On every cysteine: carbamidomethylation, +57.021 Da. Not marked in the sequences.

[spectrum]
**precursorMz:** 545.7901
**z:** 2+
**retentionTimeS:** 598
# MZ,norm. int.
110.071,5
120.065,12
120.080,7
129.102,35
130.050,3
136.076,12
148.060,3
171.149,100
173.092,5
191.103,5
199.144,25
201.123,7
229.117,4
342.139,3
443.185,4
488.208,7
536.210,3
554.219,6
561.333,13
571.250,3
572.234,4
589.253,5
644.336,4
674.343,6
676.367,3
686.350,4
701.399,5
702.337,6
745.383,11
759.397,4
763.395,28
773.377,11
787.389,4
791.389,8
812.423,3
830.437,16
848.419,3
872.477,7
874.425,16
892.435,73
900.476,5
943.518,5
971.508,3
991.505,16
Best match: VVESDRTLAT
Confidence in the match: confident
Mods: none
Formula: C45H79N13O18
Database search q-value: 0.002
Protein match: plastoquinol--plastocyanin reductase (11427739, B7FGU7)
Measured neutral mass: 1089.566 Da
Order not fixed by the main ion series: none
Assigned peaks:
171.149,a2
892.435,y8
763.395,y7
199.144,b2
991.505,y9
874.425,y8-H2O
561.333,y5
120.065,y1
745.383,y7-H2O
872.477,a8
201.123,int VE-CO
488.208,int ESDR
173.092,y2-H2O
943.518,a9
900.476,b8
191.103,y2
759.397,a7
229.117,int VE
787.389,b7
686.350,b6
971.508,b9
676.367,y6

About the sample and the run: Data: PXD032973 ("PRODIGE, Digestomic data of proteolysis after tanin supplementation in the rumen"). This sample is of Medicago x varia origin. The study examines how tannin supplementation affects the fate of dietary alfalfa protein along the ruminant digestive tract, using a dynamic in vitro digester under controlled conditions. Peptides and proteins released during digestion were identified by high-resolution LC-MS/MS with label-free quantitation. The samples were not digested with a protease.